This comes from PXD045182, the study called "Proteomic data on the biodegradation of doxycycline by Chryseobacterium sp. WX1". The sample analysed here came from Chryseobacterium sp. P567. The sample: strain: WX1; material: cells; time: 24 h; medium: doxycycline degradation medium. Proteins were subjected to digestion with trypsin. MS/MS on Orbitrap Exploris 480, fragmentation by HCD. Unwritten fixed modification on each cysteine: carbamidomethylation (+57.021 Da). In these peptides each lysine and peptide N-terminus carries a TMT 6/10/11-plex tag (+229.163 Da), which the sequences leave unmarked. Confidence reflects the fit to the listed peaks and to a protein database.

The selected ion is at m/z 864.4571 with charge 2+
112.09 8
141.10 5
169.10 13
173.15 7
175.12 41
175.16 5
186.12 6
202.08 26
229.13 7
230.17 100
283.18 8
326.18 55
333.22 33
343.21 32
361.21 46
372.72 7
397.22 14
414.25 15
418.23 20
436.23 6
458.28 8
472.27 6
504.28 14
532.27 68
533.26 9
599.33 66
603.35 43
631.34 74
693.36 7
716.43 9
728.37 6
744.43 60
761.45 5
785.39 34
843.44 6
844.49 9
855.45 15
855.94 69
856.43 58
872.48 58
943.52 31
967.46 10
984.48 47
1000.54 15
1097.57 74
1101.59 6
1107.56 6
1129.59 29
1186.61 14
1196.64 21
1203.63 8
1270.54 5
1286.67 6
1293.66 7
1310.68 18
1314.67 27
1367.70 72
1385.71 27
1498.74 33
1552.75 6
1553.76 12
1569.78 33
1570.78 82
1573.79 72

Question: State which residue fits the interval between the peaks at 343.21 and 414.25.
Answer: Gap: 71.04 | Match: alanine (A) | Residue mass: 71.04

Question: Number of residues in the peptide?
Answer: Length: 15 residues.

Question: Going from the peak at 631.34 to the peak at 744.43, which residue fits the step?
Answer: The spacing comes out at 113.09. That corresponds to leucine or isoleucine (L/I), residue mass 113.08.

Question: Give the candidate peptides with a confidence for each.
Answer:
  MGNVLQAGEGQAPAR	high

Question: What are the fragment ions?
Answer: [(175.12, "y1+"), (343.21, "y3+"), (414.25, "y4+"), (599.33, "y6+"), (728.37, "y7+"), (785.39, "y8+"), (856.43, "y9+"), (984.48, "y10+"), (1097.57, "y11+"), (1196.64, "y12+"), (1310.68, "y13+"), (1367.70, "y14+"), (361.21, "b1+"), (418.23, "b2+"), (532.27, "b3+"), (631.34, "b4+"), (744.43, "b5+"), (872.48, "b6+"), (943.52, "b7+"), (1000.54, "b8+"), (1129.59, "b9+"), (1186.61, "b10+"), (1314.67, "b11+"), (1385.71, "b12+"), (229.13, "y2-NH3+"), (326.18, "y3-NH3+"), (397.22, "y4-NH3+"), (967.46, "y10-NH3+"), (1293.66, "y13-NH3+"), (333.22, "a1+"), (504.28, "a3+"), (603.35, "a4+"), (716.43, "a5+"), (844.49, "a6+"), (1101.59, "a9+"), (1286.67, "a11+"), (855.45, "precursor-H2O++"), (855.94, "precursor-NH3++"), (141.10, "int AP-CO"), (169.10, "int AP"), (112.09, "imm. R-NH3"), (230.17, "cleaved tag")]

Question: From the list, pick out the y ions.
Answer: y1, y3, y4, y6, y7, y8, y9, y10, y11, y12, y13 and y14.

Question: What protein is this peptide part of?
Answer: acetyl-CoA C-acetyltransferase (EG352_04215, A0AAD0YUA8, Chryseobacterium indologenes), residues 53 to 67 (not unique: other genes encoding it, 5).